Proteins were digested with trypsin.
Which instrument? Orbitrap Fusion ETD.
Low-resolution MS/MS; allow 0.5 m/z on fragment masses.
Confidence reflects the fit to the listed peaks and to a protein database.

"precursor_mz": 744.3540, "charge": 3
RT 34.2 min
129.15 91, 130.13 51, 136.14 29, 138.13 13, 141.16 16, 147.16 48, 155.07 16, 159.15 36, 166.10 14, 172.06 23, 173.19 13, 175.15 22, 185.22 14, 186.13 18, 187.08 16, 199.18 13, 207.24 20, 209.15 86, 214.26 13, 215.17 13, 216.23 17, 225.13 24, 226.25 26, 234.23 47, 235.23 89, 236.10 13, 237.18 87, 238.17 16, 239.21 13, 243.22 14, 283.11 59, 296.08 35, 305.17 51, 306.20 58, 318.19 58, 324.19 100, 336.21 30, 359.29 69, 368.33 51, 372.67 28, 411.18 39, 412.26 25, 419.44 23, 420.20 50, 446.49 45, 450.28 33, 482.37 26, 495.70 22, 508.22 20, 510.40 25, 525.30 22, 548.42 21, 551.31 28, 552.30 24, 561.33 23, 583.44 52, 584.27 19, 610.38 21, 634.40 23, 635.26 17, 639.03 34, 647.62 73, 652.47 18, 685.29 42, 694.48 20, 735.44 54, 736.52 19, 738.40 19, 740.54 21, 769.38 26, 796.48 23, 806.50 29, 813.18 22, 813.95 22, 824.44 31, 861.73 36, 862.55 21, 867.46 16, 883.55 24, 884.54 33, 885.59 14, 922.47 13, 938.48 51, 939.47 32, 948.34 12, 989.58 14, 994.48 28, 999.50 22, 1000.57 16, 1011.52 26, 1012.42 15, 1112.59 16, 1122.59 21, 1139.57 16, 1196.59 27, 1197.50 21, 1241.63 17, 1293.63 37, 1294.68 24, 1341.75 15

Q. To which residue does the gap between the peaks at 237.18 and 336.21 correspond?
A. Gap: 99.03 | Match: valine (V) | Residue mass: 99.07

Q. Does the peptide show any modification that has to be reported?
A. None.

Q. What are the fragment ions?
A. 147.16 y1 | 234.23 y2 | 305.17 y3 | 420.20 y4 | 583.44 y5 | 769.38 y6 | 883.55 y7 | 1011.52 y8 | 1139.57 y9 | 1196.59 y10 | 1293.63 y11 | 647.62 y11²⁺ | 237.18 b2 | 336.21 b3 | 450.28 b4 | 551.31 b5 | 652.47 b6 | 824.44 b8 | 938.48 b9 | 999.50 b18²⁺ | 129.15 y1-H2O | 994.48 y8-NH3 | 318.19 b3-H2O | 634.40 b6-H2O | 735.44 b7-H2O | 209.15 a2 | 796.48 a8 | 738.40 precursor-H2O³⁺ | 136.14 Imm-Y | 159.15 Imm-W | 584.27 y5+i | 736.52 b7-H2O+i | 939.47 b9+i | 1012.42 y8+i | 1197.50 y10+i | 1294.68 y11+i

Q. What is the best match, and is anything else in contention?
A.
1. HVVNTTTANPGQQNWYDASK - confident

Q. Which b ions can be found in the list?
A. b2, b3, b4, b5, b6, b8, b9 and b18.

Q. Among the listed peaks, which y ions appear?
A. y1, y2, y3, y4, y5, y6, y7, y8, y9, y10 and y11.

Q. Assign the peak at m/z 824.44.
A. m/z 824.44 is due to b8, that is, the first 8 residues (HVVNTTTA), charge 1+.

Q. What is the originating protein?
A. Carbohydrate-binding family 6 protein (NU08_3368, A0A444VW41, Flavobacterium anhuiense), residues 341 to 360 (not unique: other genes encoding it, 2).